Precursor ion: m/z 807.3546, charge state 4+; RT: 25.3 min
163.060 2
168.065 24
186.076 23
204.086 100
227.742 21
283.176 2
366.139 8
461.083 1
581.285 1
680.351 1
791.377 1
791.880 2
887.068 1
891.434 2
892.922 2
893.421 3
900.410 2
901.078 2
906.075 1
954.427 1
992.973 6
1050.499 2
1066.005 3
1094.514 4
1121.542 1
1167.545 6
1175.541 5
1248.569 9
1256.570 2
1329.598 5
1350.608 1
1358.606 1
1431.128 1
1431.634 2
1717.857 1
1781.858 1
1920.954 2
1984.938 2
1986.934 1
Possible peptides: {"ISPGKN(HexNAc4Hex3Fuc1)ATGM(ox)EVGWYR": "good, 90%"}
Modifications: an N-glycan of composition HexNAc4Hex3Fuc1 on N6 and oxidation on M10; Elemental formula: C134H212N26O63S; Mass error: -0.4 ppm; Share of listed intensity explained: 77%; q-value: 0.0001
Peak annotations: HexNAc-2H2O = 168.065, HexNAc-H2O = 186.076, HexNAc = 204.086, int PGK = 283.176, HexHexNAc = 366.139, y4+ = 581.285, y5+ = 680.351, y14++ = 791.377, y14++ M+1 = 791.880, Y0++ = 891.434, Y1++ = 992.973, y9-CH4SO+ = 1050.499, Y1+Fuc++ = 1066.005, Y2++ = 1094.514, y10-CH4SO+ = 1121.542, y10-H2O+ = 1167.545, Y3++ = 1175.541, Y4++ = 1256.570, Y0+ = 1781.858, Y1+ = 1984.938

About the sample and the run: The enzyme used for digestion was trypsin. Ion dissociation was performed by HCD.